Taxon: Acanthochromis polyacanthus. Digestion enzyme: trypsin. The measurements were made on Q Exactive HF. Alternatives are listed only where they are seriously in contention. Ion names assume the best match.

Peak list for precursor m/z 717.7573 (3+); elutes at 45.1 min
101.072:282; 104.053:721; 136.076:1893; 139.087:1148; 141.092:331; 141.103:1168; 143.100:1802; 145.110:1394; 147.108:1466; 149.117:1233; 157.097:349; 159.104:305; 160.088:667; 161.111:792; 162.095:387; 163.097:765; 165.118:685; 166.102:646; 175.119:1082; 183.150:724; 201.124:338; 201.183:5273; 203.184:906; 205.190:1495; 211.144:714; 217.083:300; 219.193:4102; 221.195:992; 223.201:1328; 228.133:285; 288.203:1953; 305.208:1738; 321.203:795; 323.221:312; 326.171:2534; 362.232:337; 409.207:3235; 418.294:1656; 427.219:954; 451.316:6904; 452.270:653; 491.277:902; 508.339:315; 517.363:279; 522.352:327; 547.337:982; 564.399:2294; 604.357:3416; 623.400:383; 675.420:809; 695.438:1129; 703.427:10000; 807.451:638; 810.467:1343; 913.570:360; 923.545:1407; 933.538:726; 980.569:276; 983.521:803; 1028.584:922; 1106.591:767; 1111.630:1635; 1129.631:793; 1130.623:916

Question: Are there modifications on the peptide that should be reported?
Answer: Yes, it has an iTRAQ 8-plex tag on the N-terminus and an iTRAQ 8-plex tag on K14.

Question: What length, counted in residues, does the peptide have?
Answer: A total of 14 residues.

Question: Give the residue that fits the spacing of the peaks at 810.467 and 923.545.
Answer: The observed gap, 113.078, agrees with the residue mass of leucine or isoleucine (L/I), 113.084.

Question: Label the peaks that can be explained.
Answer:
- immonium M, 104.053
- cleaved tag, 305.208
- int. PLD, 326.171
- b(1), 362.232
- int. PLDT, 427.219
- y(1), 451.316
- b(2), 491.277
- y(2), 564.399
- b(3), 604.357
- y(3), 695.438
- b(4), 703.427
- y(4), 810.467
- b(6), 913.570
- y(5), 923.545
- b(7), 1028.584
- b(8)-H2O, 1111.630
- b(8), 1129.631

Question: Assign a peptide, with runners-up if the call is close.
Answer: [iTRAQ8plex]-GELVPLDTVLDMIK[iTRAQ8plex]
How sure: 99%

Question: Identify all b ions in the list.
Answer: b1, b2, b3, b4, b6, b7 and b8.

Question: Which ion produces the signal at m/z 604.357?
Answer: Peak m/z 604.357 -> b(3): the first 3 residues (GEL), charge 1+.

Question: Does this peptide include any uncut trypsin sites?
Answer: No missed sites.

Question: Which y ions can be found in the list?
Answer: y1, y2, y3, y4 and y5.